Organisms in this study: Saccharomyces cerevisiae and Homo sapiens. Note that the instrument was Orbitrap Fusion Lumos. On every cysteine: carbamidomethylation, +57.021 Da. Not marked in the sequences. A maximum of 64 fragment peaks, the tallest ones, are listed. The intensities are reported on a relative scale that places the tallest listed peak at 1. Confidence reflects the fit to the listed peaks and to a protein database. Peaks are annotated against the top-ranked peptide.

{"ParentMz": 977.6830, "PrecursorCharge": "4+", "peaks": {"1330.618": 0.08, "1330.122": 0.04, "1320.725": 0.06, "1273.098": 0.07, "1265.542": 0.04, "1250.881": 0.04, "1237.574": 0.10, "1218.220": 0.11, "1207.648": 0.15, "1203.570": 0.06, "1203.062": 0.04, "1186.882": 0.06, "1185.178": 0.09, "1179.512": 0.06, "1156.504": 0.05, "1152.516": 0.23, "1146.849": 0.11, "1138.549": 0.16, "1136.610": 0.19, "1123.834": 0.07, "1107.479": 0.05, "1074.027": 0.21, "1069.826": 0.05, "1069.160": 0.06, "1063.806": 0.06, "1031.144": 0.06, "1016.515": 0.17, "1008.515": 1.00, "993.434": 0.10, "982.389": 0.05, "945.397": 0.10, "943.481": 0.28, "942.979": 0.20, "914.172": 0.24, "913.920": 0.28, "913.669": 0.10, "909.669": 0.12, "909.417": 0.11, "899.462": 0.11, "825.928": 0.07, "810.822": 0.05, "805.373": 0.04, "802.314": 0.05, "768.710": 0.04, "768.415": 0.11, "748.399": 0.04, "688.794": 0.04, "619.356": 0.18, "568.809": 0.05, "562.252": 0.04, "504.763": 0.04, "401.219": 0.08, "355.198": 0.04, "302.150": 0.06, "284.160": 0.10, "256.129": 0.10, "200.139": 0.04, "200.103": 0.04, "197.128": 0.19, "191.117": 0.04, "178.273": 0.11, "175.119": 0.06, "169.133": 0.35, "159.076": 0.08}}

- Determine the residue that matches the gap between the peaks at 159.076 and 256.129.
  It works out to 97.053, which fits proline (P) (residue mass 97.053).

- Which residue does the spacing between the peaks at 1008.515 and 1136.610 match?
  The interval measures 128.095 and matches lysine (K), residue mass 128.095.

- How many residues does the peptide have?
  Residue count: 34.

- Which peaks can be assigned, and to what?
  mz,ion
159.08,b2
169.13,internal-PV-CO
175.12,y1
197.13,internal-PV
200.14,internal-AK
256.13,b3
284.16,internal-PVS
355.20,b4
504.76,y8²⁺
562.25,internal-PVSYD
568.81,y9²⁺
619.36,y5
748.40,y6
768.42,y13²⁺
825.93,y14²⁺
899.46,y15²⁺
942.98,y16²⁺
943.48,y16²⁺ 13C
1008.52,y8
1016.52,y17²⁺
1074.03,y18²⁺
1136.61,y9
1138.55,y19²⁺
1185.18,y30³⁺
1203.06,y20²⁺
1203.57,y20²⁺ 13C
1207.65,y10
1237.57,y21-H3PO4²⁺
1265.54,b12
1273.10,y22-H3PO4²⁺
1320.73,y11
1330.12,y23-H3PO4²⁺
1330.62,y23-H3PO4²⁺ 13C

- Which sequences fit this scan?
  * SAPVSYDKDGMNAS(+79.97)EEDFSFDNTLAKPYEPLYAR 0.98

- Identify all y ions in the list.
  y1, y5, y6, y8, y9, y10, y11, y13, y14, y15, y16, y17, y18, y19, y20 and y30.

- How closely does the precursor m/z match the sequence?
  From the calculated m/z, 977.6816, an error of +1.5 ppm follows.

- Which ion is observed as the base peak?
  At m/z 1008.515 the ion is y8, which denotes the last 8 residues (PYEPLYAR), charge 1+.

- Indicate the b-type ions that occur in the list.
  b2, b3, b4 and b12.